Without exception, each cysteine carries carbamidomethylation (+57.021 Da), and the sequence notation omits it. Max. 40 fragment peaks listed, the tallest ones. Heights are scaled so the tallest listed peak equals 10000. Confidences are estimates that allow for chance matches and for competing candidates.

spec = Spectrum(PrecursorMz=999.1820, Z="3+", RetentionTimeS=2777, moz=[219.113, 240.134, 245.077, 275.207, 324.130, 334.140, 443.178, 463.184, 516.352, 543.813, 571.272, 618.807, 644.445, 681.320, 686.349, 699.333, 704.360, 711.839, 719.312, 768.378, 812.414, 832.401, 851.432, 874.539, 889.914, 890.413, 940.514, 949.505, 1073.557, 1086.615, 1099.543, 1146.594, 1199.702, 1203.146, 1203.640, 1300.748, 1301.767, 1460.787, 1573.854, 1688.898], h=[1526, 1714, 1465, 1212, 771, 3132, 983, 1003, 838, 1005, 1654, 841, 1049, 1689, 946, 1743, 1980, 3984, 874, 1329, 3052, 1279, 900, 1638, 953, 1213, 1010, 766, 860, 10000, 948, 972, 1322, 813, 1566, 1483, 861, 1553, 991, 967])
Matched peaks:
- 219.113: b2
- 245.077: int DE
- 275.207: y2
- 324.130: int HAD
- 334.140: b3
- 443.178: int PDTE
- 463.184: b4
- 516.352: y4
- 543.813: y9^2
- 571.272: int PDTEK
- 618.807: b10^2
- 644.445: y5
- 686.349: b6-18
- 699.333: int PDTEKQ
- 704.360: b6
- 711.839: b12^2
- 768.378: b13^2
- 851.432: b7
- 874.539: y7
- 889.914: b15-18^2
- 890.413: b15-17^2
- 1086.615: y9
- 1099.543: b9
- 1146.594: y19^2
- 1199.702: y10
- 1203.146: y20^2
- 1203.640: y20^2 M+1
- 1300.748: y11
- 1460.787: y12
- 1573.854: y13
- 1688.898: y14
Best candidate: AFDEKLFTFHADICTLPDTEKQIKK
Conf.: confident
Modified residues: only the fixed ones
Theoretical neutral mass: 2994.5161 Da
Mass error: +2.7 ppm
Taxon: Bos taurus
Residues the ladder does not order: A1-F2, T8-F9, P17-D18, T19-E20, Q22-I23

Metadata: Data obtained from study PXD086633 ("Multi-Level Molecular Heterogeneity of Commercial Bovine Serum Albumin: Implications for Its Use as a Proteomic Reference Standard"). The sample was sourced from Bos taurus. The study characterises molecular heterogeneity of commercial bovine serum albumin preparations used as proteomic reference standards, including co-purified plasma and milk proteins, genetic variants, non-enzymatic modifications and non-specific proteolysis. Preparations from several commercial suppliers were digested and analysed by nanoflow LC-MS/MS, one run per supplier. Recorded for this sample: material: commercial serum albumin preparation; commercial source: Sigma-Aldrich; extract: reduced, carbamidomethylated, trypsin digest. Enzyme: trypsin. Which instrument and fragmentation? Q Exactive and HCD.